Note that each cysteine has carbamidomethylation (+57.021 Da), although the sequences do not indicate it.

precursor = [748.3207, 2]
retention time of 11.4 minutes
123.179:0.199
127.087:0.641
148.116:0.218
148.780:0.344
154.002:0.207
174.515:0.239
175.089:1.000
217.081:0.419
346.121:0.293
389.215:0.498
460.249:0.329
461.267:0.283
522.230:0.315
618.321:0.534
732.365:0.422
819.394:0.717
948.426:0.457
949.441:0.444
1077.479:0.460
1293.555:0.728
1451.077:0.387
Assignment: AMSEEESNSAANQK - very high
Modifications: none | Backbone bonds with an ion: 8 of 13 | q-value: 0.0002 | Precursor neutral mass: 1494.627 Da | Residues whose order the peaks leave open: A1-M2, S3-E4, S9-A10, N12-K14
Fragment annotation: 175.09: a2, 217.08: int SE, 389.22: y3, 460.25: y4, 618.32: y6, 732.37: y7, 819.39: y8, 948.43: y9, 1077.48: y10, 1293.56: y12

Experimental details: Sample species: Vibrio cholerae O1 biovar El Tor str. N16961. The sample: strain: N16961; material: membrane fraction; fraction: gel band 10. Digestion was done with trypsin. Data acquired on Orbitrap Fusion Lumos.